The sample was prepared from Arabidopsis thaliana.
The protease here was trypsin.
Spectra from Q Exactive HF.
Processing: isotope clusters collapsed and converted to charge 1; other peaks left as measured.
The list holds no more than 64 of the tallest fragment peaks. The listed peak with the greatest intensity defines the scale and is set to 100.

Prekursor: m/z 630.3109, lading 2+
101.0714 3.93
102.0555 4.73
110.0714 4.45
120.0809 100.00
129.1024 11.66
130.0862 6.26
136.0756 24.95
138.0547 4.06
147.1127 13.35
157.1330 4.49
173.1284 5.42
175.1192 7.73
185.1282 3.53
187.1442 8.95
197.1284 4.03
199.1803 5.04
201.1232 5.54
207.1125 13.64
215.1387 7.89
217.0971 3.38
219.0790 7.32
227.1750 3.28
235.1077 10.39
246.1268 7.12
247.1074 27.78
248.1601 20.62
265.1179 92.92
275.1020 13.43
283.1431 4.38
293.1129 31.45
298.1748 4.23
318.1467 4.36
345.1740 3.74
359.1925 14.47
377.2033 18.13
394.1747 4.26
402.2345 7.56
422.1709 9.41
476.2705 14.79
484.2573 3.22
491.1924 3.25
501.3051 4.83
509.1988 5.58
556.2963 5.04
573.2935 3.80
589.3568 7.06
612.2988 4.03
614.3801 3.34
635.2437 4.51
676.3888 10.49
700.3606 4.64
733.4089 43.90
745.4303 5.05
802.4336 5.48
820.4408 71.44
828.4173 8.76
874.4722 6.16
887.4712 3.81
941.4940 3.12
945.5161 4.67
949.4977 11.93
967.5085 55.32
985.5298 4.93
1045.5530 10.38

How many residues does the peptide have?
The peptide has 11 residues.

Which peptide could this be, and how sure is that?
EYFSGSLVETK
Probability: 0.99

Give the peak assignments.
147.1127 y1, 248.1601 y2, 377.2033 y3, 476.2705 y4, 589.3568 y5, 676.3888 y6, 733.4089 y7, 820.4408 y8, 967.5085 y9, 484.2573 y9^2+, 293.1129 b2, 129.1024 y1-H2O, 130.0862 y1-NH3, 359.1925 y3-H2O, 802.4336 y8-H2O, 949.4977 y9-H2O, 275.1020 b2-H2O, 422.1709 b3-H2O, 509.1988 b4-H2O, 102.0555 a1, 265.1179 a2, 173.1284 internal SL-CO, 201.1232 internal SL, 207.1125 internal FS-CO, 217.0971 internal FS-H2O, 235.1077 internal FS, 345.1740 internal SGSL, 120.0809 F immonium, 136.0756 Y immonium

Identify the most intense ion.
Ion: F immonium. m/z: 120.0809. Corresponds to the immonium ion of phenylalanine.

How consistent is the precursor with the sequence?
Theory gives m/z 630.3113; the error is then -0.7 ppm.

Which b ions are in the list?
b2.